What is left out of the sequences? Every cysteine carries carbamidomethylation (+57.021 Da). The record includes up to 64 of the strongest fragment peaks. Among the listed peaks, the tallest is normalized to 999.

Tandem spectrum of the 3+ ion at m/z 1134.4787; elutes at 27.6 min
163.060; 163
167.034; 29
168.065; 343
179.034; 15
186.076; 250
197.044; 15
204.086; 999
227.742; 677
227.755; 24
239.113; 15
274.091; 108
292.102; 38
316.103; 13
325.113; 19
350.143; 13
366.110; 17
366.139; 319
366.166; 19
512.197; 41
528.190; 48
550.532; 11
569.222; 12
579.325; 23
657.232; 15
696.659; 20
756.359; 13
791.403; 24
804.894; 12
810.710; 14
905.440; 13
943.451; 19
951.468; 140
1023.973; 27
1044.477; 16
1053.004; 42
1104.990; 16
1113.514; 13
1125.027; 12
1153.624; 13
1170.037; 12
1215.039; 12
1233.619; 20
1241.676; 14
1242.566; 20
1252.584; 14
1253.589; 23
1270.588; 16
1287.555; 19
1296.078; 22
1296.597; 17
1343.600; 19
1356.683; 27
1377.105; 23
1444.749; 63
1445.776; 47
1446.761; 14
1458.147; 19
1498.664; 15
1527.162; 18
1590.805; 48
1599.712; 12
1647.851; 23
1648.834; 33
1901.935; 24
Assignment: THNLTNLNPDLQYR carrying about 1703 Da of N-glycan of unsettled composition, probability 90%
Fragment assignments:
y(4)	579.325
y(6)	791.403
y(7)	905.440
b(2)	239.113
b(11)	1233.619
HexNAc-2H2O oxonium	168.065
HexNAc-H2O oxonium	186.076
HexNAc oxonium	204.086
HexHexNAc oxonium	366.139
Hex2HexNAc oxonium	528.190
Y3^3	756.359
Y1^2	951.468
Y2^2	1053.004
Y5^2	1296.078
Y1	1901.935

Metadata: For digestion, trypsin was used. Acquired with HCD fragmentation.